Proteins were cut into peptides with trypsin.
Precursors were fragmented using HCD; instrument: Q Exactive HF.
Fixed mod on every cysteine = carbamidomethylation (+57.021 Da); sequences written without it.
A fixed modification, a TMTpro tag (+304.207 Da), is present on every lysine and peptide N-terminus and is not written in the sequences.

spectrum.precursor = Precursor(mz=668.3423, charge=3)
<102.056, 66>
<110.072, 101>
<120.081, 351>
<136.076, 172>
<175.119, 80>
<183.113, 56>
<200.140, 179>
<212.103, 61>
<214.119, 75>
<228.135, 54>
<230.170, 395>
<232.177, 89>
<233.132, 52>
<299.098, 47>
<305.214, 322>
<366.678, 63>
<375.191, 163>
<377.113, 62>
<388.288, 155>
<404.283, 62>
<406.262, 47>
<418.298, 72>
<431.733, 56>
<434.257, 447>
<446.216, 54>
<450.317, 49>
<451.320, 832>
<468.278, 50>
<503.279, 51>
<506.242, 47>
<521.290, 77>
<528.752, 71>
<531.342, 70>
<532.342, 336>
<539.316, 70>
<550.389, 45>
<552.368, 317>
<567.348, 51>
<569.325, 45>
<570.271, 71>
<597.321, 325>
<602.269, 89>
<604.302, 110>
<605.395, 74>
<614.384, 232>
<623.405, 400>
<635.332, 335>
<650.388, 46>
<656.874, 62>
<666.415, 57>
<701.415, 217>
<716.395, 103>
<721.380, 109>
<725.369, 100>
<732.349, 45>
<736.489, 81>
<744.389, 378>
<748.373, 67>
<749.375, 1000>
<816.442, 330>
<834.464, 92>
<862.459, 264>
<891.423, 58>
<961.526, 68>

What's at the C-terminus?
Lysine (K)

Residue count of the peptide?
Peptide length = 11 residues.

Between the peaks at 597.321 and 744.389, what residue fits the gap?
The spacing of 147.068 matches phenylalanine (F), whose residue mass is 147.068.

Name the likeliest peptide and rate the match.
EYFM(ox)DNM(ox)IATK - very strong

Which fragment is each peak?
102.06 = imm(E); 120.08 = imm(F); 136.08 = imm(Y); 305.21 = intact tag; 377.11 = internal-M(ox)DN; 406.26 = a1; 434.26 = b1; 451.32 = y1; 552.37 = y2; 569.33 = a2; 597.32 = b2; 605.40 = y3-H2O; 623.41 = y3; 716.40 = a3; 736.49 = y4; 744.39 = b3; 891.42 = b4

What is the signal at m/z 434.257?
The signal at m/z 434.257 is annotated b1: the first residue (E), charge 1+.

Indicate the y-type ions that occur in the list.
y1, y2, y3 and y4.

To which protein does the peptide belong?
Uncharacterized protein (At3g53560, A0A384KTJ9), residues 359 to 369; number of other genes with the same peptide: 2.

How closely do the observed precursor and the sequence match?
That is an error of +0.7 ppm, since the calculated m/z is 668.3418.